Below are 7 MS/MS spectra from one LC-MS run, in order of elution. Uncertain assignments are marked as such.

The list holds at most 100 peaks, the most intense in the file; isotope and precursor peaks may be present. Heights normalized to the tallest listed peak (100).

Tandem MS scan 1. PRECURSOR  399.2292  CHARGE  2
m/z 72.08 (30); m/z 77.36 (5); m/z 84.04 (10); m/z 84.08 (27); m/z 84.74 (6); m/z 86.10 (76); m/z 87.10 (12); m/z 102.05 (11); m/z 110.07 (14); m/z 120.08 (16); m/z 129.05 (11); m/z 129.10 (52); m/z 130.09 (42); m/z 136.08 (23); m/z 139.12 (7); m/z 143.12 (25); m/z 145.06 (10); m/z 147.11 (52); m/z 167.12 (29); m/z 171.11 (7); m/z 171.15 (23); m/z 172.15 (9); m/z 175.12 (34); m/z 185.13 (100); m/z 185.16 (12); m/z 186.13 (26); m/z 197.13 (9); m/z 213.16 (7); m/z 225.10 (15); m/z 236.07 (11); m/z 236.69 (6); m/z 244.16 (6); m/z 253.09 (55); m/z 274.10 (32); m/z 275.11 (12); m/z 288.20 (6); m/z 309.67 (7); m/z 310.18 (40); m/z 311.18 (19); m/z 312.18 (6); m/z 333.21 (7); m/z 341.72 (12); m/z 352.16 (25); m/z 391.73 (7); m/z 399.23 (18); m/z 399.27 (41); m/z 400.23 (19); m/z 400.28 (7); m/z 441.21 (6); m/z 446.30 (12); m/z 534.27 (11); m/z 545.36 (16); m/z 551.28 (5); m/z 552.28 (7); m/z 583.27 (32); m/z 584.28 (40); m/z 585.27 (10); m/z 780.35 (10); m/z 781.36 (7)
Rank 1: DHVLSVK - secure
Annotation:
72.08  Imm-V
84.08  Imm-K-NH3
86.10  Imm-L/I
87.10  Imm-L/I+i
110.07  Imm-H
129.10  y1-H2O
130.09  y1-NH3
147.11  y1
225.10  a2
253.09  b2
333.21  y3
341.72  y6(2+)
352.16  b3
399.23  p(2+)
446.30  y4
534.27  b5-H2O
545.36  y5
552.28  b5

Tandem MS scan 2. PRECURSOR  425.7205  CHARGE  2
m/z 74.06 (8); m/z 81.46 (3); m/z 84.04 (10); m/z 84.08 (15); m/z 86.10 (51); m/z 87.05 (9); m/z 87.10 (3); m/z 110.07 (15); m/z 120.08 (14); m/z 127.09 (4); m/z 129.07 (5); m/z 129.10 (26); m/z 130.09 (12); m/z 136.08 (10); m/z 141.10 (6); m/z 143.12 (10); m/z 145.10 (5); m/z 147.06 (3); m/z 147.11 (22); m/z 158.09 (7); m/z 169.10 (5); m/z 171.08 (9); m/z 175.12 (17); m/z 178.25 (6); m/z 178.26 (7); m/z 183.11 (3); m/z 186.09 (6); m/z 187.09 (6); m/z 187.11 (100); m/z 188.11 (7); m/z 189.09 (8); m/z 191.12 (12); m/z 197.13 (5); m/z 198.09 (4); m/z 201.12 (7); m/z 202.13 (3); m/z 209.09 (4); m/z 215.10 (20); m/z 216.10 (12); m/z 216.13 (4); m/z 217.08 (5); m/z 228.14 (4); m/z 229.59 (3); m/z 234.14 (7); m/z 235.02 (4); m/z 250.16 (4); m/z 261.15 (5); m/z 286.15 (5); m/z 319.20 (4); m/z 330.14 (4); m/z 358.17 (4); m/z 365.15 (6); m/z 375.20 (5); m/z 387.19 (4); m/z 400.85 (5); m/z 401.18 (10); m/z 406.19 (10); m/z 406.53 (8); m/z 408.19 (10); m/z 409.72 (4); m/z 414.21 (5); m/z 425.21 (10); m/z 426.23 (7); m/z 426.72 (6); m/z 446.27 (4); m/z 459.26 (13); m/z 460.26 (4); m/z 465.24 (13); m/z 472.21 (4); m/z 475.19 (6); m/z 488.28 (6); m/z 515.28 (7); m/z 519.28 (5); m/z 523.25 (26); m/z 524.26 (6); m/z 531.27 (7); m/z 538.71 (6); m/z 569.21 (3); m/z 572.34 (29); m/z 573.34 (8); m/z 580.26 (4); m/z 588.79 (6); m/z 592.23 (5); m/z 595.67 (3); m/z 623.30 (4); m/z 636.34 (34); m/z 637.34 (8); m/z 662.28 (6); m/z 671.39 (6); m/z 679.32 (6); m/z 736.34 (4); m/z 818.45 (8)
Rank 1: DVLGM[+15.9949]TAK - probable
Annotation:
74.06  Imm-T
84.08  Imm-K-NH3
86.10  Imm-L/I
87.10  Imm-L/I+i
129.10  y1-H2O
130.09  y1-NH3
147.11  y1
187.11  a2
188.11  a2+i
201.12  y2-NH3
215.10  b2
319.20  y3
459.26  y5-CH4SO
460.26  y5-CH4SO+i
523.25  y5
524.26  y5+i
572.34  y6-CH4SO
573.34  y6-CH4SO+i
636.34  y6
637.34  y6+i

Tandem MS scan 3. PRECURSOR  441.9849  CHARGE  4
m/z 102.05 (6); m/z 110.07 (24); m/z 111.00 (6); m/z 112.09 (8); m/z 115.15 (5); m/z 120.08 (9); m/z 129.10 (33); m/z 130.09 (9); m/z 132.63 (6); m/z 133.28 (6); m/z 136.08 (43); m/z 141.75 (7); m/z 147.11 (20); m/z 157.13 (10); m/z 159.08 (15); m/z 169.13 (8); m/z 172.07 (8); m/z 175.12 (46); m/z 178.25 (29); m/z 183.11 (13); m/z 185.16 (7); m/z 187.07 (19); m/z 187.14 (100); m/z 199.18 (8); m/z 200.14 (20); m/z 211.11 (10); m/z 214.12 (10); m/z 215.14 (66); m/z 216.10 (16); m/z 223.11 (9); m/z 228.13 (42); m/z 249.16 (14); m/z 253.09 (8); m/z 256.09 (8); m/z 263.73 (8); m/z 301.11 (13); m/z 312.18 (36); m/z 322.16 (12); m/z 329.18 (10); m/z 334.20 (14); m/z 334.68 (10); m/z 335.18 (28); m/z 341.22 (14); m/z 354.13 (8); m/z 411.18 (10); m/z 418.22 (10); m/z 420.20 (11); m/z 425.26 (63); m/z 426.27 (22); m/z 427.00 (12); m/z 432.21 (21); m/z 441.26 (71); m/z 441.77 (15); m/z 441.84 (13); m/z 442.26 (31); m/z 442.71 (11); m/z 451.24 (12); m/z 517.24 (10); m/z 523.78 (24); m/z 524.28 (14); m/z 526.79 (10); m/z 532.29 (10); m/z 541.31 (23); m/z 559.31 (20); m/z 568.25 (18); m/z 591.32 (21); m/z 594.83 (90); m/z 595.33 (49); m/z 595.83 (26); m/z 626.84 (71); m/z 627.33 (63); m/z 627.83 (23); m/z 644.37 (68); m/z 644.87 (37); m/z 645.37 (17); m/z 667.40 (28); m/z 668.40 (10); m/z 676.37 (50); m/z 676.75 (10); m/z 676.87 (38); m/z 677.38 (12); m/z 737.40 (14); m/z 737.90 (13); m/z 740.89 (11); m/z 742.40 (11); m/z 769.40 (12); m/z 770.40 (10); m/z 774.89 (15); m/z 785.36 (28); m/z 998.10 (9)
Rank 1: LNGEVAERPQHLVM[+15.9949]R - secure
Annotation:
102.05  Imm-E
110.07  Imm-H
112.09  Imm-R-NH3
175.12  y1
200.14  a2
211.11  b2-NH3
228.13  b2
301.11  internal NGE
322.16  y2
418.22  y10(3+)
451.24  y11(3+)
526.79  y8(2+)
591.32  y9(2+)
594.83  y10-CH4SO(2+)
595.33  y10-CH4SO(2+)+i
595.83  y10-CH4SO(2+)+2i
626.84  y10(2+)
627.33  y10(2+)+i
627.83  y10(2+)+2i
644.37  y11-CH4SO(2+)
644.87  y11-CH4SO(2+)+i
645.37  y11-CH4SO(2+)+2i
676.37  y11(2+)
676.87  y11(2+)+i
677.38  y11(2+)+2i
737.40  y13-CH4SO(2+)
737.90  y13-CH4SO(2+)+i
740.89  y12(2+)
769.40  y13(2+)

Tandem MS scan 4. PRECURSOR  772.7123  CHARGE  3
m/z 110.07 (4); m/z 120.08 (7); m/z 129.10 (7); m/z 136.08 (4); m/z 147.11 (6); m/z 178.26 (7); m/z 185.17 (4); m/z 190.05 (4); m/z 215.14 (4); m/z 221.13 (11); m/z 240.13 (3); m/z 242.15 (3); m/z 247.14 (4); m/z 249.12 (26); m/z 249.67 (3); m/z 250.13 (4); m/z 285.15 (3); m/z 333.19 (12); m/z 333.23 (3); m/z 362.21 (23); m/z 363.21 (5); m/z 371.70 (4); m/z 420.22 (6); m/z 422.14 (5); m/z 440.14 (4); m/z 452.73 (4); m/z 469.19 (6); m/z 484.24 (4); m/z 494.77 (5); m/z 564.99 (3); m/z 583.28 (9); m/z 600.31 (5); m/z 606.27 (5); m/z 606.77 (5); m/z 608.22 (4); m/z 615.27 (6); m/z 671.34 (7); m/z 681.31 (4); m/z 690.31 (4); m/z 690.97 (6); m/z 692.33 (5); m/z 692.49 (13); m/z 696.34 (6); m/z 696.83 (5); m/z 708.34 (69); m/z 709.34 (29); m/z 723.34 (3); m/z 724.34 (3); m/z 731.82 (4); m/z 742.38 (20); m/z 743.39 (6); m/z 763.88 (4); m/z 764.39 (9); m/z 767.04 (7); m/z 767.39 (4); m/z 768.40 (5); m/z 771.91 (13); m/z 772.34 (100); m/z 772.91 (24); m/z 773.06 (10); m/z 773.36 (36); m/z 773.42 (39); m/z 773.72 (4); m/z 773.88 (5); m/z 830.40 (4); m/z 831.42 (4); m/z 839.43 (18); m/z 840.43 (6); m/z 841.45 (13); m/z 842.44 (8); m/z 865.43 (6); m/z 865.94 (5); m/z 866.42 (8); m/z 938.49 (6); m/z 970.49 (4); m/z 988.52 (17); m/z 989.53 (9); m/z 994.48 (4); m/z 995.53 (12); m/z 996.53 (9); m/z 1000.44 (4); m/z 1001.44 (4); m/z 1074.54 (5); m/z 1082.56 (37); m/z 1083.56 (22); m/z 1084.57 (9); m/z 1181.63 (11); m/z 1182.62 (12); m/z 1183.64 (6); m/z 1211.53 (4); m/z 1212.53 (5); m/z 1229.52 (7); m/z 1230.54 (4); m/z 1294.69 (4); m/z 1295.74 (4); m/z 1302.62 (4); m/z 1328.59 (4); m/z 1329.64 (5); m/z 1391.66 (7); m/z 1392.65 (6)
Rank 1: EAVYHLEQGDSVFVAAHTSAGK - probable
Annotation:
110.07  Imm-H
120.08  Imm-F
129.10  y1-H2O
136.08  Imm-Y
147.11  y1
242.15  internal VAA
362.21  y4
363.21  y4+i
371.70  y8(2+)
494.77  y10(2+)
583.28  y6-NH3
600.31  y6
606.27  b11-H2O(2+)
606.77  b11-H2O(2+)+i
615.27  b11(2+)
671.34  y7
742.38  y8
743.39  y8+i
767.04  p-NH3(3+)
841.45  y9
970.49  y10-H2O
988.52  y10
1211.53  b11-H2O
1212.53  b11-NH3
1229.52  b11
1328.59  b12
1329.64  y14-NH3

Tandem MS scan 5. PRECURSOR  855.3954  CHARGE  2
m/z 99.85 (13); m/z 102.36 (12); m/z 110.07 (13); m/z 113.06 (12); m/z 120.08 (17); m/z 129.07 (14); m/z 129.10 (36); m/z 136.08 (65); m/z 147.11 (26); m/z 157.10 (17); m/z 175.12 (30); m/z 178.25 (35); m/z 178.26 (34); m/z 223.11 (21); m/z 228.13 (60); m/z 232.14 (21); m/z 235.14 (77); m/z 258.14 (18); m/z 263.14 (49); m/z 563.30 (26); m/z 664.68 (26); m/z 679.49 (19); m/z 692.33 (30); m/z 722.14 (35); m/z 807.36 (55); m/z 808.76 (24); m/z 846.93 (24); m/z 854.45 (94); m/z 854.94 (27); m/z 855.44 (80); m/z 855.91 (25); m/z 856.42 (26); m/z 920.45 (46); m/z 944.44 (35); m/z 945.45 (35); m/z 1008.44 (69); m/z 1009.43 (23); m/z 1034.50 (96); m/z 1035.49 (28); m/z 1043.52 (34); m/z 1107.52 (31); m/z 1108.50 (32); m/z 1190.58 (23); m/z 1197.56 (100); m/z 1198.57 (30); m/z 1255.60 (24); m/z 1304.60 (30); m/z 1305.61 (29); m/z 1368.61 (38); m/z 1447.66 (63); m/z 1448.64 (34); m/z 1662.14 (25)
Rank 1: VYSYYNLDETC[+71.0371]IR - probable
Annotation:
136.08  Imm-Y
175.12  y1
228.13  internal NL
235.14  a2
263.14  b2
563.30  y4
692.33  y5
807.36  y6
920.45  y7
1034.50  y8
1197.56  y9
1447.66  y11

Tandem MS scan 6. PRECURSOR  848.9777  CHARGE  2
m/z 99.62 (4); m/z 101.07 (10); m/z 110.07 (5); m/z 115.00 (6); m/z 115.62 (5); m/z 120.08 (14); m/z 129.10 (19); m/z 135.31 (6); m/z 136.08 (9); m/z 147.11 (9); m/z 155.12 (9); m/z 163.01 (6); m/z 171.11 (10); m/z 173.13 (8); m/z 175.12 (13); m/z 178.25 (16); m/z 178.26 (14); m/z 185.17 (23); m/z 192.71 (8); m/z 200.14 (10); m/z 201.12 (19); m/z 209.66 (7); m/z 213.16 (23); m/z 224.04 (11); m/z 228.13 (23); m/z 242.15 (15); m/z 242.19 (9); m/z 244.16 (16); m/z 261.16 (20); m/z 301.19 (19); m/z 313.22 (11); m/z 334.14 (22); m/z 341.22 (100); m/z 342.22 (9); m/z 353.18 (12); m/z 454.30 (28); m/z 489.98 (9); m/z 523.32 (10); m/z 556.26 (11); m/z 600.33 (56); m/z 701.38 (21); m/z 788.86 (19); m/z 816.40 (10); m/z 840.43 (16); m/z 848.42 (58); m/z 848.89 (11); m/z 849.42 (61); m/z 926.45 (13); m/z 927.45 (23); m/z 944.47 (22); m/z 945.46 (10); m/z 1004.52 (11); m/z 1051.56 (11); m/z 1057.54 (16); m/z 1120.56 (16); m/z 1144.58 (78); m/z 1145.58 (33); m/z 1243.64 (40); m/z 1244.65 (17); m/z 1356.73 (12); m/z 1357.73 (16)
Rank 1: IVQLVSIQDTPLENK - secure
Annotation:
101.07  Imm-Q
129.10  y1-H2O
147.11  y1
173.13  internal SI-CO
185.17  a2
200.14  internal VQ-CO
201.12  internal SI
213.16  b2
228.13  internal VQ
242.15  internal QL
261.16  y2
313.22  a3
341.22  b3
342.22  b3+i
454.30  b4
600.33  y5
701.38  y6
816.40  y7
926.45  y8-H2O
927.45  y8-NH3
944.47  y8
945.46  y8+i
1057.54  y9
1144.58  y10
1145.58  y10+i
1243.64  y11
1244.65  y11+i
1356.73  y12
1357.73  y12+i

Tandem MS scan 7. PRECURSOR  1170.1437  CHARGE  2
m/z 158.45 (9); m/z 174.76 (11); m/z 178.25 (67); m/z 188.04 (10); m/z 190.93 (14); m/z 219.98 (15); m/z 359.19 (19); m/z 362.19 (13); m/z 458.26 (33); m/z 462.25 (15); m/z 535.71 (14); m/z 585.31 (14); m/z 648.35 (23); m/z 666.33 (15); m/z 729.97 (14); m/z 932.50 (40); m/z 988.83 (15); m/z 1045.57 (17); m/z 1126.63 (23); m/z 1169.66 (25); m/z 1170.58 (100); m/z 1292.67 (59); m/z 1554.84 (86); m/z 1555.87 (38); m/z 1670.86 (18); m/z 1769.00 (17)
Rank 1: ISSIAVVDPQGNLIGNISVTDVK - uncertain
Annotation:
462.25  y4
648.35  y6
932.50  y9
1045.57  y10
1554.84  y15

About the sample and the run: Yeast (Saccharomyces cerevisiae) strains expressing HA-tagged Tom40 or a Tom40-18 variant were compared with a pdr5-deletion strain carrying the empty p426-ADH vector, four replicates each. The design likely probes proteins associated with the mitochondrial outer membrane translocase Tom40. Recorded for this sample: organism: Saccharomyces cerevisiae. For digestion, trypsin was used. Note that fragmentation was by HCD.